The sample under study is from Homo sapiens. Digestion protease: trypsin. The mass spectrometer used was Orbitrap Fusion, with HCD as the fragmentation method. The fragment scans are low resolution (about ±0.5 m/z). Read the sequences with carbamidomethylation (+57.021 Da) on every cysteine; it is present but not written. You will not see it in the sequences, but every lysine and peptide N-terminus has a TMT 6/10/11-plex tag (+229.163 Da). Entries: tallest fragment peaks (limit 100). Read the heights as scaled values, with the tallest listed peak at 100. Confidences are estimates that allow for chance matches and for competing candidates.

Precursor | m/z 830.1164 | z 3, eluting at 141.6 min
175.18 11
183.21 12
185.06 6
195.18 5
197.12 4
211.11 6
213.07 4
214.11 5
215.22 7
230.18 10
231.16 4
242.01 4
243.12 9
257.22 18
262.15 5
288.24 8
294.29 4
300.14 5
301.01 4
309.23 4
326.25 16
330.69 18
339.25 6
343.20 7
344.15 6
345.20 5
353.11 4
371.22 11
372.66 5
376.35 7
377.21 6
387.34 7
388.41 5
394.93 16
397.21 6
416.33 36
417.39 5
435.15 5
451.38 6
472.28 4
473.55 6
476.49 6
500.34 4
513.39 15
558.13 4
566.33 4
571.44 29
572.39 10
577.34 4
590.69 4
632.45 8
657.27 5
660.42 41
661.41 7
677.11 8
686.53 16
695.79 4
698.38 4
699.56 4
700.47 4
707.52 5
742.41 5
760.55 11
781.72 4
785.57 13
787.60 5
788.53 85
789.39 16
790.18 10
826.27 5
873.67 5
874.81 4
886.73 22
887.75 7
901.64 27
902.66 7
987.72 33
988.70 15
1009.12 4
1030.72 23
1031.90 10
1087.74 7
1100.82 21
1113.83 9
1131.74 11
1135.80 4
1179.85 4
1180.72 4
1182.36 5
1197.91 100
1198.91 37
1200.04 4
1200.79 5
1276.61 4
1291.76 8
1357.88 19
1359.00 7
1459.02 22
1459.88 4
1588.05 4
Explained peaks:
175.18  y1
288.24  y2
387.34  y3
571.44  y5
686.53  y6
785.57  y7
886.73  y8
987.72  y9
1100.82  y10
1197.91  y11
1357.88  y12
1459.02  y13
1588.05  y14
416.33  b2
513.39  b3
660.42  b4
788.53  b5
394.93  b5++
901.64  b6
1030.72  b7
1131.74  b8
1291.76  b9
1179.85  y11-H2O
632.45  a4
760.55  a5
873.67  a6
417.39  b2 13C
572.39  y5 13C
661.41  b4 13C
789.39  b5 13C
887.75  y8 13C
902.66  b6 13C
1031.90  b7 13C
1198.91  y11 13C
1359.00  y12 13C
1459.88  y13 13C
Peptide: DAPFQLETCPLTTVDALVLR (almost certain, 99%)
Molecular formula: C108[13C]4H183N26[15N]O34S
Theoretical neutral mass: 2487.3246 Da
Intensity explained: 64%
Backbone bonds with an ion: 17 of 19
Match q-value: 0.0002
From protein: Transmembrane protein 161A (TMEM161A, Q9NX61)
Neutral mass: 2487.327 Da